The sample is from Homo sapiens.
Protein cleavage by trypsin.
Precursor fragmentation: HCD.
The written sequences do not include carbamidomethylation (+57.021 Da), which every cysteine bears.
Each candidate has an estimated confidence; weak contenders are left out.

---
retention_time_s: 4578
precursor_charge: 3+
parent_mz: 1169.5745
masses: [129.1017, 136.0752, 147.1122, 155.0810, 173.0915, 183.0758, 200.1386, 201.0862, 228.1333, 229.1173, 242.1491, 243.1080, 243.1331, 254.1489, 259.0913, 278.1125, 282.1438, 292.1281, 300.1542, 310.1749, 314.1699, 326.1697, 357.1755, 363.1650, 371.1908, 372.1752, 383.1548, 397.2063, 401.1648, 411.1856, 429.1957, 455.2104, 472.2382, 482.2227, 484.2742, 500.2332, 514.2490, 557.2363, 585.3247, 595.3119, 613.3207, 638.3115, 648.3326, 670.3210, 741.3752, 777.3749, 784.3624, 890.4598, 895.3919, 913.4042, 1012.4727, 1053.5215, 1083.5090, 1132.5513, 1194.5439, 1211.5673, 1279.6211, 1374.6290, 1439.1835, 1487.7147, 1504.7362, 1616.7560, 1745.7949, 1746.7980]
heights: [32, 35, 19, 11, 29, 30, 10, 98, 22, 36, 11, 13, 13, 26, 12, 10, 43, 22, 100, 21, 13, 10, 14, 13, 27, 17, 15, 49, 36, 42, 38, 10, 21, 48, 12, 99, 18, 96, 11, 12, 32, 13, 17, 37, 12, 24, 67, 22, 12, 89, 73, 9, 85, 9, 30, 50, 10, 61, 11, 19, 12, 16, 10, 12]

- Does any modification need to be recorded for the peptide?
  No reportable modification.

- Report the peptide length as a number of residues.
  Peptide length = 30 residues.

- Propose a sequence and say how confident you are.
  EAVEAIQNSTSIKYNLEELYQAVENLCSYK
Match confidence: secure, 99%
Not ruled out: n/a

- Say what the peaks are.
  129.1017 (y1-H2O), 136.0752 (imm Y), 147.1122 (y1), 173.0915 (a2), 183.0758 (b2-H2O), 200.1386 (int. NL-CO), 201.0862 (b2), 228.1333 (int. NL), 229.1173 (int. VE), 242.1491 (int. IQ), 243.1080 (int. QN), 243.1331 (int. LE), 259.0913 (int. EE), 278.1125 (int. YN), 282.1438 (b3-H2O), 292.1281 (int. YQ), 300.1542 (b3), 310.1749 (y2), 314.1699 (int. EAI), 357.1755 (int. NLE), 363.1650 (int. YQA), 371.1908 (int. AVEA), 372.1752 (int. LEE), 397.2063 (y3), 411.1856 (b4-H2O), 429.1957 (b4), 472.2382 (a5), 482.2227 (b5-H2O), 500.2332 (b5), 557.2363 (y4), 585.3247 (a6), 595.3119 (b6-H2O), 613.3207 (b6), 670.3210 (y5), 741.3752 (b7), 784.3624 (y6), 895.3919 (y7-H2O), 913.4042 (y7), 1012.4727 (y8), 1083.5090 (y9), 1132.5513 (y18++), 1194.5439 (y10-NH3), 1211.5673 (y10), 1374.6290 (y11), 1439.1835 (y24-NH3++), 1487.7147 (y12), 1616.7560 (y13), 1745.7949 (y14), 1746.7980 (y14 iso1)